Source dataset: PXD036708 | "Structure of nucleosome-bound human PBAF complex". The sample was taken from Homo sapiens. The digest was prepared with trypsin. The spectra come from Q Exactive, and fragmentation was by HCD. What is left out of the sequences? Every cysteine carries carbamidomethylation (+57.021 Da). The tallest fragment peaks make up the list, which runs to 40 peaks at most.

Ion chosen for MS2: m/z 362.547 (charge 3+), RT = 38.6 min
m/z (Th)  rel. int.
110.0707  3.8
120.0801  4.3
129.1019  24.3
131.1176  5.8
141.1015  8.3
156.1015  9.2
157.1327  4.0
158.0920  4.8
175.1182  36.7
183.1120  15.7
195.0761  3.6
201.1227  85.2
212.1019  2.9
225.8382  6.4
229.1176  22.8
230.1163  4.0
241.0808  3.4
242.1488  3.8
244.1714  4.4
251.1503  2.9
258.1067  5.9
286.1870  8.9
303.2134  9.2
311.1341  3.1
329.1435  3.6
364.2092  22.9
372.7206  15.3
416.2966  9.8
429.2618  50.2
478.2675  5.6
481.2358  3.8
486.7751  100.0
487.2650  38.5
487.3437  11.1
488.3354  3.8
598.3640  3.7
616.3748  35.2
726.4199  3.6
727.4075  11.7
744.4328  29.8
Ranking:
#1 LDIQEALKR, 0.99
Chemical formula: C47H84N14O15 | Theoretical neutral mass: 1084.6241 Da | Backbone bonds with an ion: 8 of 8 | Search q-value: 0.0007 | Source protein: SWI/SNF-related matrix-associated actin-dependent regulator of chromatin subfamily D member 1 (SMARCD1, Q96GM5) | Position in protein: 166-174 | Measured neutral mass: 1084.619 Da
Peak assignments: y1 = 175.1182 | y2 = 303.2134 | y3 = 416.2966 | y4 2+ = 244.1714 | y5 = 616.3748 | y6 = 744.4328 | y6 2+ = 372.7206 | y7 2+ = 429.2618 | y8 2+ = 486.7751 | b2 = 229.1176 | y1-NH3 = 158.0920 | y2-NH3 = 286.1870 | y5-H2O = 598.3640 | y6-H2O = 726.4199 | y6-NH3 = 727.4075 | y6-NH3 2+ = 364.2092 | y8-NH3 2+ = 478.2675 | a2 = 201.1227 | IQ internal = 242.1488 | QE internal = 258.1067 | QEA-H2O internal = 311.1341 | QEA internal = 329.1435